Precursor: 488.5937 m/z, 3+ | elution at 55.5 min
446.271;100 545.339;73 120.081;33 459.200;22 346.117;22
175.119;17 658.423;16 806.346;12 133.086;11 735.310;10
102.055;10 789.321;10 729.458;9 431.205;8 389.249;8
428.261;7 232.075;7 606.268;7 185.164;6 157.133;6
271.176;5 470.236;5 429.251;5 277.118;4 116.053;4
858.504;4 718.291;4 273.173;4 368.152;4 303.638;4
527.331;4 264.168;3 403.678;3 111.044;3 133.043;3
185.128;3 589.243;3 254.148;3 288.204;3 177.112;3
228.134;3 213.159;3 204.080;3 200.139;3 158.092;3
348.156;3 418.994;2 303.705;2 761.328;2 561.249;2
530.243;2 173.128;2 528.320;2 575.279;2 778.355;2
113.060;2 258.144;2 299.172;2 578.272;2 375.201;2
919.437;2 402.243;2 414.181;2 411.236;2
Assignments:
446.271 → y4
545.339 → y5
120.081 → immonium F
459.200 → b4
346.117 → b3
175.119 → y1
658.423 → y6
806.346 → b7
735.310 → b6
102.055 → immonium E
789.321 → b7-NH3
729.458 → y7
431.205 → a4
389.249 → y3
428.261 → y4-H2O
232.075 → b2
606.268 → b5
185.164 → internal LV-CO
157.133 → internal AL-CO
271.176 → y2-NH3
277.118 → internal FE
858.504 → y8
718.291 → b6-NH3
273.173 → y5 2+
527.331 → y5-H2O
264.168 → y5-H2O 2+
133.043 → a1
185.128 → internal AL
589.243 → b5-NH3
288.204 → y2
228.134 → internal NI
213.159 → internal LV
204.080 → a2
200.139 → internal NI-CO
158.092 → y1-NH3
348.156 → internal FEA
778.355 → a7
258.144 → internal VGT
299.172 → internal ANI
578.272 → a5
375.201 → internal NIF
919.437 → b8
Proposed peptide: C[Carbamidomethyl]ANIFEALVGTLR (confident, 99%)
Calculated mass: 1462.7602 Da
Error: -0.7 ppm
Matched intensity: 87%
Cleavages seen: 11 of 12

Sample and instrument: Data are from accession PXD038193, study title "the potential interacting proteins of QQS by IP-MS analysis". The sample material stems from Arabidopsis thaliana. Recorded for this sample: material: anthers; time: flower stage 12-15; genotype: wild type; extract: anti-FLAG immunoprecipitation. enzyme=trypsin. Instrument: LTQ (fragmentation by HCD).